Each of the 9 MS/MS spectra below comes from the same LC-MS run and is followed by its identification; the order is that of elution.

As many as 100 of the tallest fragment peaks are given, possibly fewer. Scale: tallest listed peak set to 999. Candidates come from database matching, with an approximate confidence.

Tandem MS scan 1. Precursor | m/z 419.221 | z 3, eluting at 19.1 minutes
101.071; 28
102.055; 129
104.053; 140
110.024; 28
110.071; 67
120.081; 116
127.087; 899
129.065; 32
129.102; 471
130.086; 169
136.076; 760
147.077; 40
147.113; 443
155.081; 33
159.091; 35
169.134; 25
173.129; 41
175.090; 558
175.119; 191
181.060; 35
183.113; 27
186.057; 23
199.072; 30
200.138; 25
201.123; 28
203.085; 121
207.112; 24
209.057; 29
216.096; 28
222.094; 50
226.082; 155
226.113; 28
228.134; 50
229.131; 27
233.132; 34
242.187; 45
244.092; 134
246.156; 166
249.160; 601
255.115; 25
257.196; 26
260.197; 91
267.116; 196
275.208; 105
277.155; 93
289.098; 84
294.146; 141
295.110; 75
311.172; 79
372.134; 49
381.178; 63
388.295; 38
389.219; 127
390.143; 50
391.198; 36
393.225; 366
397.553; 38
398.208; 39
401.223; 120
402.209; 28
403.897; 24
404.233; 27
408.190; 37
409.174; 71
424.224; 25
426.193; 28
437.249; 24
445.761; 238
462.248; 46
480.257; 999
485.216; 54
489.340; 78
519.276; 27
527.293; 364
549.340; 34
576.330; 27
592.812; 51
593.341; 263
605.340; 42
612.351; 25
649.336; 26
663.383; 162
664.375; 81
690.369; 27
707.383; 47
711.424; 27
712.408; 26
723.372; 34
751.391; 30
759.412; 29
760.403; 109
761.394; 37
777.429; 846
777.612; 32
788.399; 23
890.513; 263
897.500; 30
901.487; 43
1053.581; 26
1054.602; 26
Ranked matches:
  AMYINC[+71.0371]TLKK - 0.90
From protein: NADPH-dependent FMN reductase-like domain-containing protein (Celly_3132, F0RDZ4)
Identified fragments: 104.053: M immonium, 129.102: y1-H2O, 130.086: y1-NH3, 136.076: Y immonium, 147.113: y1, 175.090: a2, 203.085: b2, 257.196: y2-H2O, 275.208: y2, 372.134: internal NC[+71.0371]T-H2O, 388.295: y3, 389.219: y6²⁺, 390.143: internal NC[+71.0371]T, 391.198: internal YIN, 437.249: y7-NH3²⁺, 445.761: y7²⁺, 489.340: y4, 527.293: y8²⁺, 592.812: y9²⁺, 663.383: y5, 759.412: y6-H2O, 760.403: y6-NH3, 777.429: y6, 890.513: y7, 1053.581: y8

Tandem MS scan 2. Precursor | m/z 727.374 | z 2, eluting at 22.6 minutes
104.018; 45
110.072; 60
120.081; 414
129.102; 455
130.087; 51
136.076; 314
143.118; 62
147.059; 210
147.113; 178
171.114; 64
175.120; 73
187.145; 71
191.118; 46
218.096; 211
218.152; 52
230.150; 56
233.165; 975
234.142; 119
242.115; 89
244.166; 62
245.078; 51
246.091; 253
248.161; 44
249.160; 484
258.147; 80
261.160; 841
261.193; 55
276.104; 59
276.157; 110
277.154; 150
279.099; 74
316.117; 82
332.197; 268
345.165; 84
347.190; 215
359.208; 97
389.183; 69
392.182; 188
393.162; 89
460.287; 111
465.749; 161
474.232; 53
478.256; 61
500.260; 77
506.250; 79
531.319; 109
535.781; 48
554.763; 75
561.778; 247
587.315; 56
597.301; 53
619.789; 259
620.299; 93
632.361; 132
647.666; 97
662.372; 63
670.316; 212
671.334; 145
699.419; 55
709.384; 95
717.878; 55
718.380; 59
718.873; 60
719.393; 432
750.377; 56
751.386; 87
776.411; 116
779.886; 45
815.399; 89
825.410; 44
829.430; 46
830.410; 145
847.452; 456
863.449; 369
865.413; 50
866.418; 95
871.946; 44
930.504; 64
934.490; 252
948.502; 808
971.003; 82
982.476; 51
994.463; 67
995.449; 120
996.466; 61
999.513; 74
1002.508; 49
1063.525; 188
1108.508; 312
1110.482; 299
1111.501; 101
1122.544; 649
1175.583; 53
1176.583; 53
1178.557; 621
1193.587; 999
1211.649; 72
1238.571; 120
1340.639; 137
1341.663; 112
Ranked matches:
  IFAC[+71.0371]TQSTALAEK - 0.90
From protein: ribose-phosphate diphosphokinase (Celly_1774, F0RBH5)
Identified fragments: 120.081: F immonium, 129.102: y1-H2O, 130.087: y1-NH3, 147.113: y1, 218.096: internal AC[+71.0371]-CO, 233.165: a2, 246.091: internal AC[+71.0371], 258.147: y2-H2O, 261.160: b2, 276.104: internal C[+71.0371]T, 276.157: y2, 332.197: b3, 347.190: y3, 393.162: internal FAC[+71.0371], 465.749: y9-H2O²⁺, 506.250: b4, 531.319: y5, 561.778: y10²⁺, 597.301: y11²⁺, 632.361: y6, 719.393: y7, 847.452: y8, 948.502: y9, 994.463: b9, 1122.544: y10, 1175.583: y11-H2O, 1176.583: y11-H2O isotope, 1193.587: y11, 1340.639: y12
Likely interfering peptide: LYDEASNSDLISK, 2+, precursor 727.86. Ions: 277.154: b2, 392.182: b3, 662.372: y6, 776.411: y7, 863.449: y8, 934.490: y9, 1063.525: y10, 1178.557: y11

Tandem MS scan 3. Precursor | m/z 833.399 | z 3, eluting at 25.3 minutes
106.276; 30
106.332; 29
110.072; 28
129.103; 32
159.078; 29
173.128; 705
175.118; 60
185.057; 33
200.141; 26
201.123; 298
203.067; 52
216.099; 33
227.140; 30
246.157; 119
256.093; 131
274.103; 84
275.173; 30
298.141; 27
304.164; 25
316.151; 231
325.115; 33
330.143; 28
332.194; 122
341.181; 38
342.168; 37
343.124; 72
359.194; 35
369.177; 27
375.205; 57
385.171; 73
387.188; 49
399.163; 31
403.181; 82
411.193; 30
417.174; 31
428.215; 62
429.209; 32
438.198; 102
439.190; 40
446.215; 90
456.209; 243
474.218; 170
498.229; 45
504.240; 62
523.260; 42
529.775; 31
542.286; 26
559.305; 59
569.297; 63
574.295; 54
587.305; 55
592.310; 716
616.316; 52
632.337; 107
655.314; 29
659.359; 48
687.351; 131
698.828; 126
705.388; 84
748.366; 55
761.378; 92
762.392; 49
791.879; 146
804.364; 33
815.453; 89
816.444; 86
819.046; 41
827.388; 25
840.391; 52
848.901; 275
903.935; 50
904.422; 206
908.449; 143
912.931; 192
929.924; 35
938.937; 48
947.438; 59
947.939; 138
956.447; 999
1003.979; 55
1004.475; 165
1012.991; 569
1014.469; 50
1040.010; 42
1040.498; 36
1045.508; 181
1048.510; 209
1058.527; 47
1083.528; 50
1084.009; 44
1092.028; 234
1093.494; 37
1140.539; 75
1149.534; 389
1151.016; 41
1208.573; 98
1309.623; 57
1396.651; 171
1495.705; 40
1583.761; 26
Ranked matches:
  SLDSALSQNSVSTYHFEKEEAR - 0.99
Intensity explained: 74%
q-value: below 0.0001
From protein: UvrABC system protein B (uvrB, F0RFX5)
Identified fragments: 110.072: H immonium, 159.078: internal SA, 173.128: a2, 175.118: y1, 185.057: internal DS-H2O, 201.123: b2, 203.067: internal DS, 216.099: internal SQ, 246.157: y2, 256.093: internal DSA-H2O, 274.103: internal DSA, 298.141: b3-H2O, 316.151: b3, 330.143: internal SQN, 359.194: internal SALS, 369.177: internal EKE-H2O, 375.205: y3, 385.171: b4-H2O, 387.188: internal EKE, 403.181: b4, 417.174: internal SQNS, 429.209: internal QNSV, 446.215: y7-NH3²⁺, 456.209: b5-H2O, 474.218: b5, 504.240: y4, 523.260: y8²⁺, 569.297: b6-H2O, 587.305: b6, 632.337: y5, 655.314: y10²⁺, 698.828: y11²⁺, 748.366: y12²⁺, 761.378: y6, 791.879: y13²⁺, 827.388: precursor-H2O³⁺, 840.391: y14-NH3²⁺, 848.901: y14²⁺, 903.935: y15-H2O²⁺, 904.422: y15-NH3²⁺, 908.449: y7, 912.931: y15²⁺, 947.438: y16-H2O²⁺, 947.939: y16-NH3²⁺, 956.447: y16²⁺, 1003.979: y17-H2O²⁺, 1004.475: y17-NH3²⁺, 1012.991: y17²⁺, 1045.508: y8, 1048.510: y18²⁺, 1092.028: y19²⁺, 1140.539: y20-H2O²⁺, 1149.534: y20²⁺, 1208.573: y9, 1309.623: y10, 1396.651: y11, 1495.705: y12

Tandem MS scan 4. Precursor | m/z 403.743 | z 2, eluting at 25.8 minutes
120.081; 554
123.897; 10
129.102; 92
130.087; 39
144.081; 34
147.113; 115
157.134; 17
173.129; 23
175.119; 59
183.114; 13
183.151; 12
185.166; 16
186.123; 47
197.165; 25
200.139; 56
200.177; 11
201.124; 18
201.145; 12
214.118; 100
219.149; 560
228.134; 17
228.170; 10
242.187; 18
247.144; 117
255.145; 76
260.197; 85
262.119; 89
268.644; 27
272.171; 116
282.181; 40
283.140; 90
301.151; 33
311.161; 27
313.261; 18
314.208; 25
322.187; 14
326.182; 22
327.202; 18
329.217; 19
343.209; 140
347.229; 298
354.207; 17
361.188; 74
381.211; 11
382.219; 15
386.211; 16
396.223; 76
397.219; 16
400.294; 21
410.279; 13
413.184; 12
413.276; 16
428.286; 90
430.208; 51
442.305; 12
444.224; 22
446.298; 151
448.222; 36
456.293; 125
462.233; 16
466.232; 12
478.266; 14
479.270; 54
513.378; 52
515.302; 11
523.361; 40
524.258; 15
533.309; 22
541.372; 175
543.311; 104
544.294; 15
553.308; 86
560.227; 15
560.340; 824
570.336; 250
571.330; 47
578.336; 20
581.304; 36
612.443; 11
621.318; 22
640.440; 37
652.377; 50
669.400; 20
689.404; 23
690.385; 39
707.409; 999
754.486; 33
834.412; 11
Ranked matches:
  VFNVSLK - 0.99
Intensity explained: 67%
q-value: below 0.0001
From protein: TonB-dependent receptor plug (Celly_0308, F0RHN4)
Identified fragments: 120.081: F immonium, 129.102: y1-H2O, 130.087: y1-NH3, 147.113: y1, 173.129: internal SL-CO, 183.114: internal SL-H2O, 186.123: internal NV-CO, 201.124: internal SL, 214.118: internal NV, 219.149: a2, 242.187: y2-H2O, 247.144: b2, 260.197: y2, 262.119: internal FN, 283.140: internal NVS-H2O, 301.151: internal NVS, 329.217: y3-H2O, 347.229: y3, 354.207: y6²⁺, 361.188: b3, 428.286: y4-H2O, 446.298: y4, 448.222: internal FNVS, 543.311: y5-NH3, 560.340: y5, 689.404: y6-H2O, 690.385: y6-NH3, 707.409: y6
Likely interfering peptide: KVTVLVNLAPR, 3+, precursor 403.93. Ions: 175.119: y1, 228.170: b2, 272.171: y2, 343.209: y3, 456.293: y4, 541.372: b5, 570.336: y5, 640.440: b6, 669.400: y6, 754.486: b7

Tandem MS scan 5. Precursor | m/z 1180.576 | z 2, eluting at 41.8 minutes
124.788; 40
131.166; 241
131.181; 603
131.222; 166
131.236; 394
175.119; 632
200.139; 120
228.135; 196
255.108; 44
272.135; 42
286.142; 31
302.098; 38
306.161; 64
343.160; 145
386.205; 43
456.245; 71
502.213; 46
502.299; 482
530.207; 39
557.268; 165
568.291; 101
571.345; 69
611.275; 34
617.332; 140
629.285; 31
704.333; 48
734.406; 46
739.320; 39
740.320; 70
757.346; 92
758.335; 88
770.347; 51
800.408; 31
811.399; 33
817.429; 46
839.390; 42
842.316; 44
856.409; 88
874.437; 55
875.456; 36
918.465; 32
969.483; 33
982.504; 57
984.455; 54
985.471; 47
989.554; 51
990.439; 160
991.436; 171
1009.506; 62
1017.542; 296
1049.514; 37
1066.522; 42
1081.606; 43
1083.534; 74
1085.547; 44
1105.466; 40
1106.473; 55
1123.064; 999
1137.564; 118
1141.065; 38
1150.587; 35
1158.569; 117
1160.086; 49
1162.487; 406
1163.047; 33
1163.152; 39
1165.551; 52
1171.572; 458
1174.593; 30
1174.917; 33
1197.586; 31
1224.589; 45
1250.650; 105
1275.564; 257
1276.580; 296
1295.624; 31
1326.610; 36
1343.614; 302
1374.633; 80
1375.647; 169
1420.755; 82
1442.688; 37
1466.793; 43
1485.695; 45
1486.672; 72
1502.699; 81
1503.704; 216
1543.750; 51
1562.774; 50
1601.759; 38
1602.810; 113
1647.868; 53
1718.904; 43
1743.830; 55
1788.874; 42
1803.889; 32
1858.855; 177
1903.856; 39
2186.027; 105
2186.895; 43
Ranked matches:
  DRGVEFLTVPSSYYEDVLDR - 0.99
Intensity explained: 38%
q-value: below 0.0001
From protein: 4-hydroxyphenylpyruvate dioxygenase (Celly_1077, F0REV1)
Identified fragments: 175.119: y1, 255.108: b2-NH3, 272.135: b2, 386.205: y3-NH3, 502.299: y4, 557.268: b5, 617.332: y5, 704.333: b6, 800.408: b7-NH3, 817.429: b7, 918.465: b8, 1017.542: b9, 1123.064: y19²⁺, 1171.572: precursor-H2O²⁺, 1326.610: y11-NH3, 1343.614: y11, 1442.688: y12, 1543.750: y13, 1743.830: b15, 1803.889: y15, 1858.855: b16, 2186.027: b19
Likely interfering peptide: VGEGIVGRVVDTLGNPIDGKGPIAGETYEMPLER, 3+, precursor 1180.28. Ions: 286.142: b3, 343.160: b4, 456.245: b5, 1081.606: b11, 1466.793: b15

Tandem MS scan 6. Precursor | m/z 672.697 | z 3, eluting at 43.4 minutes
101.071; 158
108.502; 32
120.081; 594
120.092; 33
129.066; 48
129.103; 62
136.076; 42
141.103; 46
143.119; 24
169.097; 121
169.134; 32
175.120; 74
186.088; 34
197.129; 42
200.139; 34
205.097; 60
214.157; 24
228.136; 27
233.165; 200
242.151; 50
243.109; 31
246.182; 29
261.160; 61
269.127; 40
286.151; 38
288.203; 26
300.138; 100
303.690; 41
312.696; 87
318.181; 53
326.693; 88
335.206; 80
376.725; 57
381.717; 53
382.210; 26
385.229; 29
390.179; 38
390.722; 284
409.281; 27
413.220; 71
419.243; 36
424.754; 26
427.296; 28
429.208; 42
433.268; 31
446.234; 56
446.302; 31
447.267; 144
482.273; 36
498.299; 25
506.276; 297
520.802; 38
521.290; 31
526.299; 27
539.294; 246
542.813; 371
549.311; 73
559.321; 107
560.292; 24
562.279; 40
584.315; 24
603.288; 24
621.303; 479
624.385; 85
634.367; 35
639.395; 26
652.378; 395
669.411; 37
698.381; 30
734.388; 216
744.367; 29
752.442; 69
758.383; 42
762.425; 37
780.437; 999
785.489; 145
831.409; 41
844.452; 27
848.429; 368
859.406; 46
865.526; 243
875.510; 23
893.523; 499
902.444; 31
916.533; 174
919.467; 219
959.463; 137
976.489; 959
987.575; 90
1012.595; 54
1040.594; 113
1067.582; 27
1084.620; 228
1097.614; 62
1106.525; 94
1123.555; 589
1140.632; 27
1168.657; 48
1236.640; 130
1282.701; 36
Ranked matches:
  ERPVGIQIFGANLDSMLR - 0.99
Intensity explained: 75%
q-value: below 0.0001
From protein: tRNA-dihydrouridine synthase (Celly_1293, F0RGU2)
Identified fragments: 101.071: Q immonium, 120.081: F immonium, 129.066: internal GA, 169.134: internal PV-CO, 175.120: y1, 186.088: internal AN, 197.129: internal PV, 200.139: internal NL-CO, 205.097: internal FG, 214.157: internal IQ-CO, 228.136: internal NL, 242.151: internal IQ, 243.109: internal GAN, 269.127: b2-NH3, 286.151: b2, 288.203: y2, 318.181: b6-NH3²⁺, 326.693: b6²⁺, 381.717: b7-H2O²⁺, 382.210: b7-NH3²⁺, 390.179: internal FGAN, 390.722: b7²⁺, 419.243: y3, 447.267: b8²⁺, 482.273: b4, 506.276: y4, 520.802: b9²⁺, 539.294: b5, 549.311: b10²⁺, 562.279: y10²⁺, 603.288: y5-H2O, 621.303: y5, 624.385: a6, 634.367: b6-H2O, 652.378: b6, 734.388: y6, 752.442: a7, 762.425: b7-H2O, 780.437: b7, 831.409: y7-NH3, 848.429: y7, 865.526: a8, 875.510: b8-H2O, 893.523: b8, 902.444: y8-NH3, 919.467: y8, 959.463: y9-NH3, 976.489: y9, 1012.595: a9, 1040.594: b9, 1097.614: b10, 1106.525: y10-NH3, 1123.555: y10, 1168.657: b11, 1236.640: y11, 1282.701: b12
Likely interfering peptide: FLPAMILLQNGK, 2+, precursor 672.89. Ions: 261.160: b2, 446.234: y4, 559.321: y5, 560.292: b5, 785.489: y7, 916.533: y8, 1084.620: y10

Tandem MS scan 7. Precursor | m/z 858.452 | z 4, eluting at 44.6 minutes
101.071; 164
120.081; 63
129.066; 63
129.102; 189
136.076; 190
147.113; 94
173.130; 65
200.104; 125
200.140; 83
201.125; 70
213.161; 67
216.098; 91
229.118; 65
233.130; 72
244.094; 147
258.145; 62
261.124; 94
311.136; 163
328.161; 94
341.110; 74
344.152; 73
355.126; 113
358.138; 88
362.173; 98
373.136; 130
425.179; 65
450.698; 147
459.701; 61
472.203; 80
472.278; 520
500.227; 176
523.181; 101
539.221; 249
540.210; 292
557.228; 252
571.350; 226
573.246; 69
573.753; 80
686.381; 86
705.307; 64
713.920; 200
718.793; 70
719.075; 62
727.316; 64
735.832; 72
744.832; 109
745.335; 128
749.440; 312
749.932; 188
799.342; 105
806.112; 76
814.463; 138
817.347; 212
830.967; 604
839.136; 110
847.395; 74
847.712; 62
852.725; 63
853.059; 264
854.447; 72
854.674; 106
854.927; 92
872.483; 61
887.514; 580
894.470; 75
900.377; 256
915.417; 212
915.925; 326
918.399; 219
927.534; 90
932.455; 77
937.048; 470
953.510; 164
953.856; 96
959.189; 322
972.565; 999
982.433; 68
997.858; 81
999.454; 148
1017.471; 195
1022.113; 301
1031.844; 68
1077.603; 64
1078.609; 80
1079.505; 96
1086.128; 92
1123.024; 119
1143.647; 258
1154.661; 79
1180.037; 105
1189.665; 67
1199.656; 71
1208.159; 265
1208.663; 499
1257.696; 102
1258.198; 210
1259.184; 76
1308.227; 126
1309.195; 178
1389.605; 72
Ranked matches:
  QAQNDPYTVEDQVAVIYAGSKNLLKNVPVEK - 0.90
Intensity explained: 30%
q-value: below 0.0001
From protein: ATP synthase subunit alpha (atpA, F0RHV5)
Identified fragments: 101.071: a1, 129.102: y1-H2O, 136.076: Y immonium, 147.113: y1, 200.104: b2, 216.098: internal AGS, 258.145: y2-H2O, 311.136: b3-NH3, 328.161: b3, 355.126: internal EDQ-H2O, 358.138: internal QND, 362.173: internal PYT, 373.136: internal EDQ, 425.179: b4-NH3, 472.203: internal VEDQ, 472.278: y4, 539.221: b5-H2O, 540.210: b5-NH3, 557.228: b5, 571.350: y5, 705.307: internal PYTVED, 799.342: b7-H2O, 817.347: b7, 900.377: b8-H2O, 918.399: b8, 927.534: y17-H2O²⁺, 999.454: b9-H2O, 1017.471: b9, 1389.605: b12

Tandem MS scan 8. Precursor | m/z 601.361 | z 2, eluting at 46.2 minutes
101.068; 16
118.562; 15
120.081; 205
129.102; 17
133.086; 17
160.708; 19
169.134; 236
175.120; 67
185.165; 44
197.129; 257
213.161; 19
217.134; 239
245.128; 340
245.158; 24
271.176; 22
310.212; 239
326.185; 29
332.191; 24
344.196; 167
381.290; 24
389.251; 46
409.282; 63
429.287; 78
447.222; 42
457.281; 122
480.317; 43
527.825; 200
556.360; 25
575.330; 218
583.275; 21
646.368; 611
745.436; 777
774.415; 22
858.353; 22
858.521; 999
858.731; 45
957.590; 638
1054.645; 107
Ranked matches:
  FPVLVAWTLR - 0.99
Intensity explained: 95%
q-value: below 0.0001
From protein: Citrate synthase (Celly_2176, F0RF22)
Identified fragments: 120.081: F immonium, 169.134: internal PV-CO, 175.120: y1, 185.165: internal VL-CO, 197.129: internal PV, 213.161: internal VL, 217.134: a2, 245.128: b2, 271.176: y2-NH3, 310.212: internal PVL, 326.185: b3-H2O, 344.196: b3, 389.251: y3, 409.282: internal PVLV, 429.287: a4, 457.281: b4, 480.317: internal PVLVA, 527.825: y9²⁺, 575.330: y4, 646.368: y5, 745.436: y6, 858.521: y7, 957.590: y8, 1054.645: y9

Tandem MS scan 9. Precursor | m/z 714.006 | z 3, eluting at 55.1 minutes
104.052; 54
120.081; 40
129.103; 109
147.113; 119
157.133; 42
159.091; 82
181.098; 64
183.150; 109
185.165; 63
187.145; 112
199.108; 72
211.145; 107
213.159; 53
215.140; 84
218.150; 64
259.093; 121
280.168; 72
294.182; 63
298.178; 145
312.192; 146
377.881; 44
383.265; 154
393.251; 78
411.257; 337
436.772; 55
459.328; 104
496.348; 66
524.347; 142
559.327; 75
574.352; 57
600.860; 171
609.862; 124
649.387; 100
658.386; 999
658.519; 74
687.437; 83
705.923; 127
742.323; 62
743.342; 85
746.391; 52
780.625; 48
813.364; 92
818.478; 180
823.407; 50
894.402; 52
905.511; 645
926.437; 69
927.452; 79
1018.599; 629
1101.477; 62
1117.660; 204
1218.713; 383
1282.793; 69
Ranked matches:
  VIMDQDPNGMILAFADMMK - 0.90
Intensity explained: 10%
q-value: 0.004
From protein: Acyl-(Acyl-carrier-protein) desaturase (Celly_1131, F0RFL1)
Identified fragments: 104.052: M immonium, 120.081: F immonium, 129.103: y1-H2O, 147.113: y1, 185.165: a2, 213.159: b2, 742.323: y6, 813.364: y7, 926.437: y8, 1101.477: b10

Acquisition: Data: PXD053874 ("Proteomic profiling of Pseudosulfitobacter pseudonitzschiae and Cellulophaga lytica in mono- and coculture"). Species in the dataset: Cellulophaga lytica and Pseudosulfitobacter pseudonitzschiae. Enzyme used for proteolysis: trypsin. Peptides were fragmented with HCD and the spectra were recorded on Orbitrap Exploris 480.